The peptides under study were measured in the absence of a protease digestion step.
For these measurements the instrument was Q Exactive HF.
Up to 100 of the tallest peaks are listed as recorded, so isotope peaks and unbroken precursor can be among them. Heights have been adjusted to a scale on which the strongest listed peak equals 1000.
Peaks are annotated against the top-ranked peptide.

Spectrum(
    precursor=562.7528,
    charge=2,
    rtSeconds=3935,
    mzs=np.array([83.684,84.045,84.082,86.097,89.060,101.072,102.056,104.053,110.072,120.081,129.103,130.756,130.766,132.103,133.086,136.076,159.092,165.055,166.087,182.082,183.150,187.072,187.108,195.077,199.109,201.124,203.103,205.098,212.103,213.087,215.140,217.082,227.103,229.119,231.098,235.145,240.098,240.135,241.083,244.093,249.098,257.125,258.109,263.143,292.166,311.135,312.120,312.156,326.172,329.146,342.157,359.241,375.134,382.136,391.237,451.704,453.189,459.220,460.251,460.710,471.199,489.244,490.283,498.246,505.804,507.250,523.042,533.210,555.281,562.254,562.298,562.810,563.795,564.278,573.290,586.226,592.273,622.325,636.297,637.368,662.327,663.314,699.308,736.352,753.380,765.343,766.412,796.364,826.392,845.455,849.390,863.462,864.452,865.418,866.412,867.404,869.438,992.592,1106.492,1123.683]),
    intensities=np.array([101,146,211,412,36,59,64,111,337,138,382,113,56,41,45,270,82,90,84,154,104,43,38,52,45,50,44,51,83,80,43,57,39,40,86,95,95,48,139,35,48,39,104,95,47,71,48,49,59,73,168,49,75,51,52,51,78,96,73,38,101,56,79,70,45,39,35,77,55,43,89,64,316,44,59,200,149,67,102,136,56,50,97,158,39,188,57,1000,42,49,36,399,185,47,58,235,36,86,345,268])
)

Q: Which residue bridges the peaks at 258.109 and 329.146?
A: The interval measures 71.037 and matches alanine (A), residue mass 71.037.

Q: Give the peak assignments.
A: {"796.364": "y6", "86.097": "Imm-L/I", "110.072": "Imm-H", "867.404": "y7", "586.226": "y4", "765.343": "b7-H2O", "342.157": "y2", "592.273": "int PIDEH", "84.045": "Imm-E-H2O", "241.083": "b2-NH3", "258.109": "b2", "636.297": "b6-H2O", "471.199": "y3", "699.308": "y5", "240.098": "b2-H2O", "159.092": "Imm-W", "453.189": "y3-H2O", "329.146": "b3", "311.135": "b3-H2O", "102.056": "Imm-E", "326.172": "int PID", "101.072": "a1", "205.098": "y1", "382.136": "int DEH", "451.704": "b8-H2O 2+", "312.120": "b3-NH3", "460.710": "b8 2+", "849.390": "y7-H2O"}

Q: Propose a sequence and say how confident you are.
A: QEAPIDEHW (99%)

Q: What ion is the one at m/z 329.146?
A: m/z 329.146 corresponds to b3, i.e. the first 3 residues (QEA), charge 1+.

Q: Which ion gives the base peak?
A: That's y6 at m/z 796.364, in other words the last 6 residues (PIDEHW), charge 1+.

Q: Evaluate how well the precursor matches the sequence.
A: The expected m/z is 562.7540, making the error -2.1 ppm.